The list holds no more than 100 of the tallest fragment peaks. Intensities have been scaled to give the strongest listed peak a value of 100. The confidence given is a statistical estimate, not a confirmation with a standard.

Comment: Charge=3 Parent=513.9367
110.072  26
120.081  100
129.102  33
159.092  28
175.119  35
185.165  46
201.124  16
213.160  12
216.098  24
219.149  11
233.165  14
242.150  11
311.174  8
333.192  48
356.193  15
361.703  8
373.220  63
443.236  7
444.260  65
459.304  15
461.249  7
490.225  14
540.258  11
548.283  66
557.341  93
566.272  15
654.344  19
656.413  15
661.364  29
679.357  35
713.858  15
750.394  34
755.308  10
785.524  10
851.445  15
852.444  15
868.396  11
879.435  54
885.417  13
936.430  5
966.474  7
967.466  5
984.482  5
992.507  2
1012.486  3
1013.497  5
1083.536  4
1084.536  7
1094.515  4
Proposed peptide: LFRFDAEISQWK - 0.99
Elemental formula: C73H106N18O19 | Monoisotopic mass: 1538.7882 Da | Taxon: Mus musculus | Observed mass: 1538.788 Da
Interpreted peaks: imm. F = 120.08 | y1-H2O = 129.10 | imm. W = 159.09 | a2 = 233.17 | y2 = 333.19 | y3-H2O = 443.24 | y3 = 461.25 | y4 = 548.28 | FRFD internal = 566.27 | y5 = 661.36 | b5 = 679.36 | y11 2+ = 713.86 | b6 = 750.39 | a7 = 851.45 | a7 iso1 = 852.44 | b7 = 879.44 | b8 = 992.51

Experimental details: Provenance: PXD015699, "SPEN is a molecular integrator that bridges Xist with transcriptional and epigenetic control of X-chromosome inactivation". The biological source of the sample is Mus musculus. Recorded for this sample: material: nuclear extract; extract: GFP-trap immunoprecipitate. Enzyme used for proteolysis: trypsin. Spectra were acquired by HCD fragmentation; the instrument was Q Exactive HF-X.